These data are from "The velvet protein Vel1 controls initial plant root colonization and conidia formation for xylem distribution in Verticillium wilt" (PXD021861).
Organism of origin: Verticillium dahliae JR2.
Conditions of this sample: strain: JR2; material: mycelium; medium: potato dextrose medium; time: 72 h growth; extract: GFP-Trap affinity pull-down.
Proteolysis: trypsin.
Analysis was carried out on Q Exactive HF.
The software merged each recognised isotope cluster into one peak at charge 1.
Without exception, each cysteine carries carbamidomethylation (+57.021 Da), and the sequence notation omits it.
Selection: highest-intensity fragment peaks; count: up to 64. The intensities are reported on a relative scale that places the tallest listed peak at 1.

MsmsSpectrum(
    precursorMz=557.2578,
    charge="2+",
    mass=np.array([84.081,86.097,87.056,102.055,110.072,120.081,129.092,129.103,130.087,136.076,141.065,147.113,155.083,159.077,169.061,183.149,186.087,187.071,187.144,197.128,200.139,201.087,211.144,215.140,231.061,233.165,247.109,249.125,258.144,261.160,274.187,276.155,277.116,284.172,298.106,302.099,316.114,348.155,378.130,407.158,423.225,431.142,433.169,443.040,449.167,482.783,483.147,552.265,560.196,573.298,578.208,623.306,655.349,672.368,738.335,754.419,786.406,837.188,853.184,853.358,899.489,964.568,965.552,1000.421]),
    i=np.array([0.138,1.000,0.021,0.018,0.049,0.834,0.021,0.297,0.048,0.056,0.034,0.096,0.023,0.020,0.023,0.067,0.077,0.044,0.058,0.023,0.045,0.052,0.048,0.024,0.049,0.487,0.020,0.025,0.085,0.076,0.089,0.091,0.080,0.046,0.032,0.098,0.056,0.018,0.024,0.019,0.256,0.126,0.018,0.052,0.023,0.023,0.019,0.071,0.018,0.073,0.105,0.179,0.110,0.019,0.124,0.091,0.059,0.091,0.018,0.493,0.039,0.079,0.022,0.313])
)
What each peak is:
147.113	y1 +K
276.155	y2 +E
423.225	y3 +F
552.265	y4 +E
623.306	y5 +A
738.335	y6 +D
853.358	y7 +D
1000.421	y8 +F
261.160	b2 +IF
129.103	y1-H2O
130.087	y1-NH3
258.144	y2-H2O
233.165	a2
159.077	int(DA-CO)
187.071	int(DA)
201.087	int(AE)
231.061	int(DD)
249.125	int(EF-CO)
277.116	int(EF)
298.106	int(DAE-H2O)
302.099	int(DDA)
316.114	int(DAE)
348.155	int(AEF)
378.130	int(FDD)
431.142	int(DDAE)
449.167	int(FDDA)
84.081	K-NH3 immonium
86.097	L/I immonium
102.055	E immonium
120.081	F immonium
Call: IFDDAEFEK
ID confidence: 0.99
Other contenders: none close
Theoretical neutral mass: 1112.5026 Da
Mass error: -1.4 ppm
Share of listed intensity explained: 77%
Bond coverage: 8 of 8
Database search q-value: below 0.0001
Neutral mass: 1112.501 Da
Residues whose order the peaks leave open: none